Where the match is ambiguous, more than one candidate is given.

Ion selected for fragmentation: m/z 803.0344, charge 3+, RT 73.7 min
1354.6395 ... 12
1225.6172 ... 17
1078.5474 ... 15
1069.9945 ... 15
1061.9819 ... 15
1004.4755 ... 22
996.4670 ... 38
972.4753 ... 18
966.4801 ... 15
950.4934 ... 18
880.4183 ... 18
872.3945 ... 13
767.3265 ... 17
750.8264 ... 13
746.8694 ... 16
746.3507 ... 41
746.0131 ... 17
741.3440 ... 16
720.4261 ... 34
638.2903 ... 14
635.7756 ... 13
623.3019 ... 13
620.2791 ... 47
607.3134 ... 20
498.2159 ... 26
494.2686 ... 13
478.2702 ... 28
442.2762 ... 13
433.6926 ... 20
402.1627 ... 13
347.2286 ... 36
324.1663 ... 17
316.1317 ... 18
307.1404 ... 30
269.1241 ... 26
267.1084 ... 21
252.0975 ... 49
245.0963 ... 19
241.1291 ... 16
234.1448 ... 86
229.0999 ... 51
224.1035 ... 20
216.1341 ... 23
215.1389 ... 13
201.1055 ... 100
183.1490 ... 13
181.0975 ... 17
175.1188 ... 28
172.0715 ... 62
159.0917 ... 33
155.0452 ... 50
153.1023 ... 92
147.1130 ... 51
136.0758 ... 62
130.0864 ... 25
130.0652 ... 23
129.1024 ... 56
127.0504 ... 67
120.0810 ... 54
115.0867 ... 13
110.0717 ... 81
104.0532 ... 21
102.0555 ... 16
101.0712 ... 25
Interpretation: GNPM(ox)SEQGVHEFQTEIEMLSK
Confidence: 99%
Could also be: n/a
PTMs: oxidation on M4 | Share of listed intensity explained: 49% | Measured neutral mass: 2406.081 Da
Identified fragments:
1354.6395 ... 12 ?
1225.6172 ... 17 y10
1078.5474 ... 15 y9
1069.9945 ... 15 y18²⁺
1061.9819 ... 15 ?
1004.4755 ... 22 ?
996.4670 ... 38 y17²⁺
972.4753 ... 18 ?
966.4801 ... 15 ?
950.4934 ... 18 y8
880.4183 ... 18 ?
872.3945 ... 13 ?
767.3265 ... 17 ?
750.8264 ... 13 ?
746.8694 ... 16 ?
746.3507 ... 41 y19³⁺ M+1
746.0131 ... 17 y19³⁺
741.3440 ... 16 ?
720.4261 ... 34 ?
638.2903 ... 14 ?
635.7756 ... 13 ?
623.3019 ... 13 ?
620.2791 ... 47 ?
607.3134 ... 20 y5
498.2159 ... 26 ?
494.2686 ... 13 ?
478.2702 ... 28 y4
442.2762 ... 13 ?
433.6926 ... 20 ?
402.1627 ... 13 int SEQG
347.2286 ... 36 y3
324.1663 ... 17 ?
316.1317 ... 18 ?
307.1404 ... 30 ?
269.1241 ... 26 b3
267.1084 ... 21 int HE
252.0975 ... 49 b3-NH3
245.0963 ... 19 int PM(ox)
241.1291 ... 16 a3
234.1448 ... 86 y2
229.0999 ... 51 ?
224.1035 ... 20 ?
216.1341 ... 23 y2-H2O
215.1389 ... 13 ?
201.1055 ... 100 ?
183.1490 ... 13 ?
181.0975 ... 17 ?
175.1188 ... 28 ?
172.0715 ... 62 b2
159.0917 ... 33 ?
155.0452 ... 50 b2-NH3
153.1023 ... 92 ?
147.1130 ... 51 y1
136.0758 ... 62 ?
130.0864 ... 25 y1-NH3
130.0652 ... 23 ?
129.1024 ... 56 y1-H2O
127.0504 ... 67 ?
120.0810 ... 54 imm. F
115.0867 ... 13 ?
110.0717 ... 81 imm. H
104.0532 ... 21 imm. M
102.0555 ... 16 imm. E
101.0712 ... 25 imm. Q

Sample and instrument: Digest: trypsin. Fragmentation: HCD; instrument: Q Exactive HF.